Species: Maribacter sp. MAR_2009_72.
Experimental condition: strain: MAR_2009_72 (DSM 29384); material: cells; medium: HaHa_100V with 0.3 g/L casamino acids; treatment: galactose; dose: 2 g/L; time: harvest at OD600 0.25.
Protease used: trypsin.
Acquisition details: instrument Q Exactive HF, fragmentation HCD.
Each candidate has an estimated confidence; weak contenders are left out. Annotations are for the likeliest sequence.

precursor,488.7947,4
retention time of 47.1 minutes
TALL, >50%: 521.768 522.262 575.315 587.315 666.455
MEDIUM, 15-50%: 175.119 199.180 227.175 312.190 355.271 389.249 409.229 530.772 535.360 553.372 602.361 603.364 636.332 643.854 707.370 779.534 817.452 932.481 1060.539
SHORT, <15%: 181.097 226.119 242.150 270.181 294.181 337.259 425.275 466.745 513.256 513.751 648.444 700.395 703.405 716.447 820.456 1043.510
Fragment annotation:
ion	m/z
y1	175.12
internal LI-CO	199.18
internal LI	227.18
internal IQ	242.15
internal IPT-H2O	294.18
internal IPT	312.19
b3-H2O	337.26
b3	355.27
y3	389.25
y7++	409.23
internal LIPT	425.28
y8++	466.75
y9-H2O++	521.77
y9-NH3++	522.26
y9++	530.77
b5-H2O	535.36
b5	553.37
y5	575.32
y10++	587.32
y11++	643.85
b6-H2O	648.44
b6	666.46
y12++	700.40
y6	703.41
b7	779.53
y7	817.45
y8	932.48
y9-NH3	1043.51
y9	1060.54
Leading candidate: KLIPTLLIQDNKGETLR [99%]
PTMs: none
Molecular formula: C87H154N24O26
Calculated mass: 1951.1466 Da
Explained intensity: 84%
Bonds covered: 11 of 16
Neutral mass: 1951.150 Da
Stretches of unproven order: K1-I3, P4-T5, G13-E14, T15-L16